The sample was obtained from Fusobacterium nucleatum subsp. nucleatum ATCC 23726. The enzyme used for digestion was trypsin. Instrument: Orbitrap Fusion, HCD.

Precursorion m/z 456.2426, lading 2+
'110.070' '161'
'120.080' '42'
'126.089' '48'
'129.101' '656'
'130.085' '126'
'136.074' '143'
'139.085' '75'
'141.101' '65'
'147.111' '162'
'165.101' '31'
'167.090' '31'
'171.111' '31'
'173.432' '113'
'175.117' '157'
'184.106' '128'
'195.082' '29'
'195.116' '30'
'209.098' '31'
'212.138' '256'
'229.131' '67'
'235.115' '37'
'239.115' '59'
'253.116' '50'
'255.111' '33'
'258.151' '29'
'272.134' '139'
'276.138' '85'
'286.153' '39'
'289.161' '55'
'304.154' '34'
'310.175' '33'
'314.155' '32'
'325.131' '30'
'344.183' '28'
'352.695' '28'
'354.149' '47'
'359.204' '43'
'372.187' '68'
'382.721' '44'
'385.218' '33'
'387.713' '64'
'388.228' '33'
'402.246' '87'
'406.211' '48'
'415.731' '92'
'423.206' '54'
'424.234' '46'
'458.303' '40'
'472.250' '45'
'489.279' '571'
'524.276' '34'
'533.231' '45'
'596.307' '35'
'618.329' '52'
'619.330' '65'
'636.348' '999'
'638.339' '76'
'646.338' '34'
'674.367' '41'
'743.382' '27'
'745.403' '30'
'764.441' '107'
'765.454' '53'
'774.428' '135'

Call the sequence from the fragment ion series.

The precursor, m/z 456.2426 with charge state 2+, has neutral mass 910.471 Da.

y ladder from the C-terminus, baseline water + proton = 19.018:
y1 175.117: +156.099 = R
y2 289.161: +114.044 = N
y3 402.246: +113.085 = L/I
y4 489.279: +87.033 = S
y5 636.348: +147.069 = F
y6 764.441: +128.093 = K
Last y ion to MH+: 147.04 = M(+15.99)

b ladder from the N-terminus, baseline proton = 1.007:
b2 276.138: +275.131 = a gap (could be F + Q, or K + M(+15.99), in either order)
b3 423.206: +147.068 = F

The spectrum matches M(ox)KFSINR, whose calculated mass is 910.469 Da. Telling L from I takes more than these masses.

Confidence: near certain, 99%
Fragment annotation: 636.35 y5; 489.28 y4; 212.14 b2-CH4SO; 175.12 y1; 272.13 y2-NH3; 764.44 y6; 402.25 y3; 276.14 b2; 289.16 y2; 423.21 b3; 618.33 y5-H2O; 472.25 y4-NH3; 382.72 y6++; 120.08 imm F; 385.22 y3-NH3